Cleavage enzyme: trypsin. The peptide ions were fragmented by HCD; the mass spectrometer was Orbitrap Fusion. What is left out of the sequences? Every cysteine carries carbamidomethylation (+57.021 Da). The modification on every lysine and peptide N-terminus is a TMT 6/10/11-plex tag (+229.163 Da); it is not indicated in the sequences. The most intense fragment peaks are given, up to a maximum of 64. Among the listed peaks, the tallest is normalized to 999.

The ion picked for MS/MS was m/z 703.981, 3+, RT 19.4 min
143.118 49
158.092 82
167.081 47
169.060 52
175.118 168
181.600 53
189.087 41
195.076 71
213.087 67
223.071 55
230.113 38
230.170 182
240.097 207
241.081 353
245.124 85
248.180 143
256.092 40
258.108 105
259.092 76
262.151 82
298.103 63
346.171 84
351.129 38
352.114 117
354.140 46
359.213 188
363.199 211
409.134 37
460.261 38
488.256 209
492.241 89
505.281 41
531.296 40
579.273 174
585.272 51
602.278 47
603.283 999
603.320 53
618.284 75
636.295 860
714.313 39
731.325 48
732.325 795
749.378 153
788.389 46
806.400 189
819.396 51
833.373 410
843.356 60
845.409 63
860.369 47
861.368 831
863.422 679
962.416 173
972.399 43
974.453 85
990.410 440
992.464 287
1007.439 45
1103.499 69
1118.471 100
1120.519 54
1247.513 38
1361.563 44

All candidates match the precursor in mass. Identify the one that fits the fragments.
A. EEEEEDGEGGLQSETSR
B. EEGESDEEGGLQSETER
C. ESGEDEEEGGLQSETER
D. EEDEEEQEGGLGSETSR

Option D: EEDEEEQEGGLGSETSR. For the b and y ions, the match counts are 10 for A, 3 for B, 2 for C and 20 for D.

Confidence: almost certain
Identified fragments: 158.092 y1-17; 175.118 y1; 189.087 internal TS; 230.113 internal EQ-28; 230.170 whole tag; 240.097 internal EQ-18; 241.081 internal EE-18; 245.124 y2-17; 258.108 internal EQ; 259.092 internal EE; 262.151 y2; 346.171 y3-17; 359.213 b1; 363.199 y3; 460.261 a2; 488.256 b2; 492.241 y4; 579.273 y5; 585.272 b3-18; 603.283 b3; 618.284 y6-18; 636.295 y6; 714.313 b4-18; 732.325 b4; 749.378 y7; 788.389 y8-18; 806.400 y8; 833.373 a5; 843.356 b5-18; 845.409 y9-18; 861.368 b5; 863.422 y9; 962.416 a6; 972.399 b6-18; 974.453 y10-18; 990.410 b6; 992.464 y10; 1103.499 y11-17; 1118.471 b7; 1120.519 y11; 1247.513 b8; 1361.563 b10